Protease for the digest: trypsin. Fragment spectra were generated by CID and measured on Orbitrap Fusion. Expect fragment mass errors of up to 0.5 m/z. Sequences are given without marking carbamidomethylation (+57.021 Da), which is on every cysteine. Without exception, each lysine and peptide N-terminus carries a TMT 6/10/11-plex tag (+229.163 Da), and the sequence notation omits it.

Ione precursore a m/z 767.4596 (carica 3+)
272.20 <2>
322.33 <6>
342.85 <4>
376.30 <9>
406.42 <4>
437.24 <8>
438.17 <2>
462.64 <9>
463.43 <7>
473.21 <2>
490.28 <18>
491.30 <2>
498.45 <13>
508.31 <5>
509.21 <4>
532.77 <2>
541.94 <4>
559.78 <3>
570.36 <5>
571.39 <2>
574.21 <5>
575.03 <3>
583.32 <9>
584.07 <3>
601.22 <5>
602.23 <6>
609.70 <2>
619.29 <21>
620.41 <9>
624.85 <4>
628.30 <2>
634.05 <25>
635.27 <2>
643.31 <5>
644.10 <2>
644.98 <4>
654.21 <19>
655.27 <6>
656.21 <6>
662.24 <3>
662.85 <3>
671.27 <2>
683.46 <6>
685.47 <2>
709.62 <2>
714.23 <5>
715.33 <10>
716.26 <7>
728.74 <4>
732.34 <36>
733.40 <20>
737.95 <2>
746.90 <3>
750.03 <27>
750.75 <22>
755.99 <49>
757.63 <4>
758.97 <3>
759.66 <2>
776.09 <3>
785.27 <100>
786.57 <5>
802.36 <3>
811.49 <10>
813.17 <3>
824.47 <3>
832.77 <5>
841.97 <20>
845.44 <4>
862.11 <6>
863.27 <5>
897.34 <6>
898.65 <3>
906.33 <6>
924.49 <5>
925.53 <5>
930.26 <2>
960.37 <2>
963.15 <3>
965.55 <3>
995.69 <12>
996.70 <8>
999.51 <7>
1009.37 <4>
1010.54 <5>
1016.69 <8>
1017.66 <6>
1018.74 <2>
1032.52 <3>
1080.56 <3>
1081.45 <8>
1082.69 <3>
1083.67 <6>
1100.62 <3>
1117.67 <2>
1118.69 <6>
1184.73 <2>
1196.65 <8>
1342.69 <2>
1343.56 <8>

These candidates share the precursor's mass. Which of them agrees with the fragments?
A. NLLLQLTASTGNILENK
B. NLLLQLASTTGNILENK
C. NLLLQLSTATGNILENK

Candidate B: NLLLQLASTTGNILENK. Matched b and y ions: 13 for A, 16 for B and 14 for C.

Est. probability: 0.99
Annotated peaks:
376.30 → y1
490.28 → y2
619.29 → y3
732.34 → y4
845.44 → y5
1016.69 → y7
1117.67 → y8
570.36 → b3
683.46 → b4
811.49 → b5
924.49 → b6
995.69 → b7
498.45 → b7²⁺
785.27 → b13²⁺
841.97 → b14²⁺
715.33 → y4-NH3
583.32 → b9-H2O²⁺
634.05 → b10-H2O²⁺
491.30 → y2 isotope
571.39 → b3 isotope
620.41 → y3 isotope
733.40 → y4 isotope
996.70 → b7 isotope
1017.66 → y7 isotope